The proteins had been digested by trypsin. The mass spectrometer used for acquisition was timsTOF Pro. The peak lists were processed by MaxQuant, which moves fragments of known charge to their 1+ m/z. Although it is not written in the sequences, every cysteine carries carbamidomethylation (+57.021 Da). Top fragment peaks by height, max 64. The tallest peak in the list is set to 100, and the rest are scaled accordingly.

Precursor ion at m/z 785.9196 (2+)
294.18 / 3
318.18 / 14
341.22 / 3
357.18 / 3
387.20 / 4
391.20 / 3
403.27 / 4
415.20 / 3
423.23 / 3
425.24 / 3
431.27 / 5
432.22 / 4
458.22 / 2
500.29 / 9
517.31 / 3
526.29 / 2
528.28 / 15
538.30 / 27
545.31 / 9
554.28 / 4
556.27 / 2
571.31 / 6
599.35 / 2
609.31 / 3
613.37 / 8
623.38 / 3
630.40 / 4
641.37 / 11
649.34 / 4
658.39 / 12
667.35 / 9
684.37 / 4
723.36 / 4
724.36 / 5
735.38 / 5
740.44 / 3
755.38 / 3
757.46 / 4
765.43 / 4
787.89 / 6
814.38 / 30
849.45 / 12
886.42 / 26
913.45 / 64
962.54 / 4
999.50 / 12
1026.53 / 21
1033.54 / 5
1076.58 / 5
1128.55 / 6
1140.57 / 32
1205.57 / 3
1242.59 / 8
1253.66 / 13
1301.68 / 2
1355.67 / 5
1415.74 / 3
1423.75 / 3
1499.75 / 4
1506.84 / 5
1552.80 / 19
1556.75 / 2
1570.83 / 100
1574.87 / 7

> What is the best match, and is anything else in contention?
1. FGLLNIVM[Oxidation]EPFFK	0.99

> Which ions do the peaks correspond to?
y2 = 294.18; b3 = 318.18; internal LLN = 341.22; a4 = 403.27; b4 = 431.27; a5 = 517.31; b5-NH3 = 528.28; y4 = 538.30; b5 = 545.31; a6 = 630.40; b6-NH3 = 641.37; y5-H2O = 649.34; b6 = 658.39; y5 = 667.35; b7-NH3 = 740.44; b7 = 757.46; y6 = 814.38; y7-CH4SO = 849.45; y7 = 913.45; y8-CH4SO = 962.54; y8 = 1026.53; b9 = 1033.54; y9-CH4SO = 1076.58; y9 = 1140.57; y10 = 1253.66; y12 = 1423.75; p = 1570.83

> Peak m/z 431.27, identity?
m/z 431.27, ion b4, the first 4 residues (FGLL), charge 1+.